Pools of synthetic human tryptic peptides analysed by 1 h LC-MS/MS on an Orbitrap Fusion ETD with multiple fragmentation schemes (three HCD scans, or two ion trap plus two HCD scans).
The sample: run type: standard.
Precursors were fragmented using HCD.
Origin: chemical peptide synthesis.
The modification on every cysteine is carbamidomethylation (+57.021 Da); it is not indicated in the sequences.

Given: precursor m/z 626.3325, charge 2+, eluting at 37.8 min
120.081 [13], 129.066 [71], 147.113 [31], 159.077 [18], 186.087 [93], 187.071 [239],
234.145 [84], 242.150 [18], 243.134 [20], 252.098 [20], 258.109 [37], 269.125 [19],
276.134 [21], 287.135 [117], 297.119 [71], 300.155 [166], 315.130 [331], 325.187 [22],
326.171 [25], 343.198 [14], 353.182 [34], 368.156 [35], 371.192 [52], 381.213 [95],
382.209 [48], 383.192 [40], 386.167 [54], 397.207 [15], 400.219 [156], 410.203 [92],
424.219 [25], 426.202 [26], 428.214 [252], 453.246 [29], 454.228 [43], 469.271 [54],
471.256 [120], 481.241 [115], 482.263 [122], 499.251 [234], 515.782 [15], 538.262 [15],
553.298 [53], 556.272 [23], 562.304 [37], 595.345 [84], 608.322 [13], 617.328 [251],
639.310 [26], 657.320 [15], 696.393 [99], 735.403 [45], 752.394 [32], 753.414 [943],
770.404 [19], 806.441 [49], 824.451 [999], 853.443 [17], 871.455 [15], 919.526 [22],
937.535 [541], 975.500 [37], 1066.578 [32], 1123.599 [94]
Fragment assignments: 147.113 -> y1, 234.145 -> y2, 381.213 -> y3, 482.263 -> y4, 595.345 -> y5, 696.393 -> y6, 753.414 -> y7, 824.451 -> y8, 937.535 -> y9, 469.271 -> y9++, 1066.578 -> y10, 1123.599 -> y11, 562.304 -> y11++, 129.066 -> b2, 186.087 -> b3, 315.130 -> b4, 428.214 -> b5, 499.251 -> b6, 556.272 -> b7, 657.320 -> b8, 770.404 -> b9, 871.455 -> b10, 735.403 -> y7-H2O, 806.441 -> y8-H2O, 919.526 -> y9-H2O, 553.298 -> y11-H2O++, 297.119 -> b4-H2O, 410.203 -> b5-H2O, 481.241 -> b6-H2O, 538.262 -> b7-H2O, 639.310 -> b8-H2O, 752.394 -> b9-H2O, 853.443 -> b10-H2O, 287.135 -> a4, 400.219 -> a5, 471.256 -> a6, 617.328 -> precursor-H2O++, 159.077 -> internal GT, 187.071 -> internal GE, 242.150 -> internal LAG, 243.134 -> internal EL, 258.109 -> internal AGE, 300.155 -> internal GEL, 343.198 -> internal LAGT, 371.192 -> internal AGEL, 120.081 -> imm(F)
Assignment: GAGELAGTLTFSK [near certain]
PTMs: none | Formula: C55H90N14O19 | Precursor neutral mass: 1250.650 Da